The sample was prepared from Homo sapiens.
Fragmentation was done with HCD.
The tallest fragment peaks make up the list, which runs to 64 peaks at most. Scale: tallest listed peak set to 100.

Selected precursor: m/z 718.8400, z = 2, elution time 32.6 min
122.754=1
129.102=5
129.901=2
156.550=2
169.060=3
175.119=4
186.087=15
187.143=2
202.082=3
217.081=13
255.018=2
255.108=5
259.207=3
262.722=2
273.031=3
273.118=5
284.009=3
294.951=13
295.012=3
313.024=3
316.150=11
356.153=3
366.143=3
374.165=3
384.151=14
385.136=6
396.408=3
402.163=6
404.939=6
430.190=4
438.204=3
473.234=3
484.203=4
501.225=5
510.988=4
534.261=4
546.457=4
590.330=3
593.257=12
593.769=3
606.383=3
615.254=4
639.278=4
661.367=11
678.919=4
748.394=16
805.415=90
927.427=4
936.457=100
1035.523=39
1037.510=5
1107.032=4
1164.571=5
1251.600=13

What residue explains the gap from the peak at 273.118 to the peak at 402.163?
The spacing comes out at 129.045. That corresponds to glutamine (Q) with deamidation, residue mass 129.043.

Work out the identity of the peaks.
mz,ion
175.12,y1
590.33,y5
661.37,y6
748.39,y7
805.42,y8
936.46,y9
1035.52,y10
1164.57,y11
1251.60,y12
186.09,b2
273.12,b3
402.16,b4
501.23,b5
169.06,b2-NH3
255.11,b3-H2O
384.15,b4-H2O
385.14,b4-NH3
484.20,b5-NH3
374.17,a4
473.23,a5
202.08,int. NS
217.08,int. SQ[+0.9840]
316.15,int. SQ[+0.9840]V
430.19,int. NSQ[+0.9840]V

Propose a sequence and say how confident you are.
ANSQ[+0.9840]VMGSANSTLR - 99%

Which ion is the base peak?
m/z 936.457 = y9; the last 9 residues (MGSANSTLR), charge 1+.